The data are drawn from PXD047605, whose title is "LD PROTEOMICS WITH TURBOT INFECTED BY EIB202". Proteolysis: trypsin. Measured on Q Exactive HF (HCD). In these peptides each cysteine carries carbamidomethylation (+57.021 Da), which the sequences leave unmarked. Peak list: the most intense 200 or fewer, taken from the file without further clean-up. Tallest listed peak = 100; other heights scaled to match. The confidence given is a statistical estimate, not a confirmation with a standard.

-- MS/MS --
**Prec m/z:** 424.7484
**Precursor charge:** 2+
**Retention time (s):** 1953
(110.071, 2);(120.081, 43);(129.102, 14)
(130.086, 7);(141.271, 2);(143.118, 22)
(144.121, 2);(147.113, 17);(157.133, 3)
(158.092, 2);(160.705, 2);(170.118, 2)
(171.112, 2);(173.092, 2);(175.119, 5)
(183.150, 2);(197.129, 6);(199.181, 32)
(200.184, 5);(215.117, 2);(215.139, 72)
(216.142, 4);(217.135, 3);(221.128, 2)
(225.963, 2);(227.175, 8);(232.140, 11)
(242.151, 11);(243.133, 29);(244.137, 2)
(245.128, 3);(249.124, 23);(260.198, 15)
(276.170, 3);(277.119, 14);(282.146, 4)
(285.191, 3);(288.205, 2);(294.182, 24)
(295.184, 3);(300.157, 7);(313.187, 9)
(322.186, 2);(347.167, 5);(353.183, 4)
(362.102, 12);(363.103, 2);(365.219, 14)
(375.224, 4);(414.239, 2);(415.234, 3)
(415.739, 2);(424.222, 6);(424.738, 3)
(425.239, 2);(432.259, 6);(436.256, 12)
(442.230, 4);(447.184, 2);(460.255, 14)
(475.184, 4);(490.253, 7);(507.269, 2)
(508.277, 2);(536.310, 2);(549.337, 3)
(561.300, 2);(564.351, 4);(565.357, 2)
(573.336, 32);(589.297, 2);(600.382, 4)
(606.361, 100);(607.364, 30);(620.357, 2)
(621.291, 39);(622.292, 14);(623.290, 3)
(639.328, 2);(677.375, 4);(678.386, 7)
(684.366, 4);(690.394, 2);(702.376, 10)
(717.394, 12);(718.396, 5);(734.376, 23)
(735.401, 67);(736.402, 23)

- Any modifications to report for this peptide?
  No reportable modification.

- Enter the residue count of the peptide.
  8 residues long.

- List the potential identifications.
  LEGLAAFK
Chance of being right: 0.99
Alternatives: nothing close

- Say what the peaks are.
  y1 +K	147.113
y2 +F	294.182
y3 +A	365.219
y4 +A	436.256
y5 +L	549.337
y6 +G	606.361
y7 +E	735.401
b2 +LE	243.133
b3 +G	300.157
b7	702.376
y1-H2O	129.102
y1-NH3	130.086
y2-H2O	276.170
y7-H2O	717.394
b3-H2O	282.146
b7-H2O	684.366
a2	215.139
GL-CO internal	143.118
GL internal	171.112
GLA internal	242.151
GLAA internal	313.187
Imm-F	120.081
GL-CO internal isotope	144.121
a2 isotope	216.142
b2 isotope	244.137
y2 isotope	295.184
y6 isotope	607.364
y7-H2O isotope	718.396
y7 isotope	736.402